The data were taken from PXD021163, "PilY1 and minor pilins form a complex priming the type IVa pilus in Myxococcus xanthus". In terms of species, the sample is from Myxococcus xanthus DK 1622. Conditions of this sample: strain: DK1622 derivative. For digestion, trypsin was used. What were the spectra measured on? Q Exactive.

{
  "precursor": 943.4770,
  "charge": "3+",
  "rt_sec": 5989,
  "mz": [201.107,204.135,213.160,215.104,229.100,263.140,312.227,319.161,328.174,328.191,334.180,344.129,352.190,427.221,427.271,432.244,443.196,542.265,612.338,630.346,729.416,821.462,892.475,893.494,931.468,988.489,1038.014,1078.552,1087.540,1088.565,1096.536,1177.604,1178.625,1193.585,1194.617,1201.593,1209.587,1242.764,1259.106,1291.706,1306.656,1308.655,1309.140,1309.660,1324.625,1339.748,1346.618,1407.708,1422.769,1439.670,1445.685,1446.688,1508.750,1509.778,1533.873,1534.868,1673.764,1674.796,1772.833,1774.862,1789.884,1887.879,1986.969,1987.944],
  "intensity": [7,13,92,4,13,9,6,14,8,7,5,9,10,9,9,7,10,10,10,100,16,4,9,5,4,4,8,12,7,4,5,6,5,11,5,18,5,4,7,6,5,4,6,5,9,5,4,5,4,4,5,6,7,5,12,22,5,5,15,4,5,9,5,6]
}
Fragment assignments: 204.135 is y2, 319.161 is y3, 432.244 is y4, 630.346 is y6, 729.416 is y7, 892.475 is y8, 1078.552 is y9, 1193.585 is y10, 1306.656 is y11, 1407.708 is y12, 1508.750 is y13, 1789.884 is y16, 988.489 is y18(2+), 1038.014 is y19(2+), 1087.540 is y20(2+), 1201.593 is y22(2+), 1259.106 is y23(2+), 1308.655 is y24(2+), 213.160 is b2, 312.227 is b3, 612.338 is y6-H2O, 1772.833 is y16-NH3, 201.107 is int. PM-CO, 215.104 is int. VD, 229.100 is int. PM, 263.140 is int. YV, 344.129 is int. DPM, 427.221 is int. PTLD, 443.196 is int. VDPM, 542.265 is int. PMVVD
Candidates: {"VLVDPMVVDASGHTTIDWYVPTLDGK": "confident"}
Modified residues: none | Precursor mass error: -0.4 ppm | Matched intensity: 68% | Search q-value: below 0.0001 | From protein: prolyl oligopeptidase (MXAN_3129, Q1D7P1) | Neutral mass: 2827.409 Da